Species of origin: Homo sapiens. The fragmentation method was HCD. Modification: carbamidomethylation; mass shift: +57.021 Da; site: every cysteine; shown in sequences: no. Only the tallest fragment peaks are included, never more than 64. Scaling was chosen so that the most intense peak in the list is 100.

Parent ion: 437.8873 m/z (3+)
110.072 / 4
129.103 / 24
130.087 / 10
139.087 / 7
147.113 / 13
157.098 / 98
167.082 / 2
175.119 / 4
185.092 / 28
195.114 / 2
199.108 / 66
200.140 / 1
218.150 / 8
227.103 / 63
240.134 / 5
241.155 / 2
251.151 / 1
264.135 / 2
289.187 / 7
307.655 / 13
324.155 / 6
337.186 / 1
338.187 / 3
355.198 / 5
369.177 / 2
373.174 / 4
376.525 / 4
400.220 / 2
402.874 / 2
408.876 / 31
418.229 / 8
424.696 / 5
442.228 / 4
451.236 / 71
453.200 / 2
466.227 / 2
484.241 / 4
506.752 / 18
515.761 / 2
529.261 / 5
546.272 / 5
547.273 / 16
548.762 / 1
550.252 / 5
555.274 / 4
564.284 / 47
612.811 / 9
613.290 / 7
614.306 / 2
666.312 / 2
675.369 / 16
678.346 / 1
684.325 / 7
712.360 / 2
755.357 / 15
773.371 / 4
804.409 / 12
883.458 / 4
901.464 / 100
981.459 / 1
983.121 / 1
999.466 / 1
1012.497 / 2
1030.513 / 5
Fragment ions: 147.11 y1; 218.15 y2; 289.19 y3; 418.23 y4; 547.27 y5; 675.37 y6; 338.19 y6^2; 804.41 y7; 901.46 y8; 451.24 y8^2; 1030.51 y9; 515.76 y9^2; 564.28 y10^2; 376.53 y10^3; 612.81 y11^2; 408.88 y11^3; 185.09 b2; 129.10 y1-H2O; 130.09 y1-NH3; 200.14 y2-H2O; 400.22 y4-H2O; 529.26 y5-H2O; 883.46 y8-H2O; 442.23 y8-H2O^2; 1012.50 y9-H2O; 506.75 y9-H2O^2; 555.27 y10-H2O^2; 167.08 b2-H2O; 264.14 b3-H2O; 157.10 a2; 195.11 internal-PP; 199.11 internal-PE-CO; 227.10 internal-PE; 324.16 internal-PPE; 337.19 internal-PEK-H2O; 355.20 internal-PEK; 453.20 internal-PEPE; 484.24 internal-EPEK; 550.25 internal-PPEPE; 678.35 internal-PPEPEK; 684.33 internal-PEKEEA
Top candidate: SPPEPEKEEAAK (prob. 0.99)
Modifications: none | Formula: C56H90N14O22 | Monoisotopic mass: 1310.6354 Da | Share of listed intensity explained: 89% | Taxon: Homo sapiens | Neutral mass: 1310.640 Da | Stretches of unproven order: none